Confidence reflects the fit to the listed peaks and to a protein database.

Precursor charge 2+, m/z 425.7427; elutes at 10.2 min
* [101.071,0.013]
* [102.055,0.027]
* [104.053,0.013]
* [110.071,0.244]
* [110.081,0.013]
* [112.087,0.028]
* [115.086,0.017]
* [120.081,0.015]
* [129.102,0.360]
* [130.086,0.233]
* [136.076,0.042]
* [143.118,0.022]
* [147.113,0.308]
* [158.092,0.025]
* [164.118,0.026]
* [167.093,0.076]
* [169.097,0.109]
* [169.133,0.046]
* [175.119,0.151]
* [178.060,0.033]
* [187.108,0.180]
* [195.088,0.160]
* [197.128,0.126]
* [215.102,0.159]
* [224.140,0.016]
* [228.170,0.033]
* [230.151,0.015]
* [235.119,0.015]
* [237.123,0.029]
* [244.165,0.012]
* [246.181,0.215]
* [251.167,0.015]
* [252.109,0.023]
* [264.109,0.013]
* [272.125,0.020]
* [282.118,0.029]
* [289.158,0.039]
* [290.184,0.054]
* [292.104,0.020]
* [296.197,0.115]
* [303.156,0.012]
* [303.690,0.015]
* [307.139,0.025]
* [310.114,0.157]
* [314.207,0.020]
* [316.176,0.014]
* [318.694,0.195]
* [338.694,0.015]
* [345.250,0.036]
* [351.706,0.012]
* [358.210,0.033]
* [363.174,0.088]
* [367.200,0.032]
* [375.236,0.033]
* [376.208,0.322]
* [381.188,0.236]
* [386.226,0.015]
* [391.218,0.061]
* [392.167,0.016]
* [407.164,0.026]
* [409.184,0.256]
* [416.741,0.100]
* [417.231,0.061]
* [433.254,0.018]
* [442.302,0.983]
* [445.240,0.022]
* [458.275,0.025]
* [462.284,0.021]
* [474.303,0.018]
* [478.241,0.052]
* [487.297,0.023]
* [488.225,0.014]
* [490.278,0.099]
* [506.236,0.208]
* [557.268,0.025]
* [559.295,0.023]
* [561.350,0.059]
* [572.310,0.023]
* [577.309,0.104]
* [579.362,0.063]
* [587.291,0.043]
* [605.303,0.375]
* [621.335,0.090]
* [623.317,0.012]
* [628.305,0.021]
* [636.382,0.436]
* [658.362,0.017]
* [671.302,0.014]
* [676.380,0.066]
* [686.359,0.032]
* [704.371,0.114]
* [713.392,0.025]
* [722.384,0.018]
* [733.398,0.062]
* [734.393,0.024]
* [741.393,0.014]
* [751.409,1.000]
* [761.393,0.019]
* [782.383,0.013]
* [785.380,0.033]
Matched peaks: y1 147.113, y2 246.181, y3 345.250, y4 442.302, y5 579.362, y5²⁺ 290.184, y6 636.382, y6²⁺ 318.694, y7 751.409, y7²⁺ 376.208, b2 215.102, b3 272.125, b4 409.184, b5 506.236, b6 605.303, b6²⁺ 303.156, b7 704.371, y1-H2O 129.102, y1-NH3 130.086, y2-H2O 228.170, y7-H2O 733.398, y7-H2O²⁺ 367.200, b5-H2O 488.225, b6-H2O 587.291, b7-H2O 686.359, a2 187.108, a4 381.188, a5 478.241, a6 577.309, a7 676.380, precursor-H2O²⁺ 416.741, precursor-NH3²⁺ 417.231, int. GH-CO 167.093, int. PV-CO 169.133, int. GH 195.088, int. PV 197.128, int. HP 235.119, int. PVV 296.197, int. DGH 310.114, int. HPVV 433.254, immonium H 110.071
Suggested sequence: VDGHPVVK, very strong, 99%
Chemical formula: C38H63N11O11 | Theoretical neutral mass: 849.4709 Da | Precursor mass error: -0.0 ppm | From protein: Aspartate-semialdehyde dehydrogenase (asd, B2URK5) | Location: 179-186 | Species: Akkermansia muciniphila | Precursor neutral mass: 849.471 Da

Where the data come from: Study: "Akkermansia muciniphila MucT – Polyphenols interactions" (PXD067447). Sampled organism(s): Akkermansia muciniphila ATCC BAA-835. The sample: strain: MucT (ATCC BAA-835); material: cells; medium: basal medium; treatment: vehicle control; time: 21 h. The digest was prepared with trypsin. The spectra come from Orbitrap Exploris 480, and fragmentation was by HCD.